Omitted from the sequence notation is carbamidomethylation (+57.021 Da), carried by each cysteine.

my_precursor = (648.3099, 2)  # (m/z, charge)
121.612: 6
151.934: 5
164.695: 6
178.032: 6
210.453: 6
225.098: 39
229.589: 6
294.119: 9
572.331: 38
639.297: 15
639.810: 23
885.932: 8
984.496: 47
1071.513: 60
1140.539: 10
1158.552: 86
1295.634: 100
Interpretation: HSSPAEDHFLR, fairly confident, 90%
Chemical formula: C56H82N18O18 | Theoretical neutral mass: 1294.6054 Da | Intensity explained: 65% | Bond coverage: 4 of 10 | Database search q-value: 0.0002 | From protein: Phospholipase D3-like isoform X1 (LOC113505848, A0A7E5WVC6) | Location: 469-479 | Organism: Trichoplusia ni | Neutral mass: 1294.605 Da | Residues whose order the peaks leave open: P4-D7, H8-R11
Annotation:
225.098  b2
294.119  b3-18
572.331  y4
639.297  p-18^2
984.496  y8
1071.513  y9
1140.539  y10-18
1158.552  y10

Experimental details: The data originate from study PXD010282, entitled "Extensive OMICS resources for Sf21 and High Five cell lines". Species listed for the study: Spodoptera frugiperda and Trichoplusia ni. The sample: strain: High Five; material: cells; extract: tryptic peptides, high pH reversed-phase prefractionated; method: MaxQuant Andromeda peak list, HCD FTMS. Enzyme: trypsin. Fragments with a clear isotope pattern were recalculated as singly charged ions.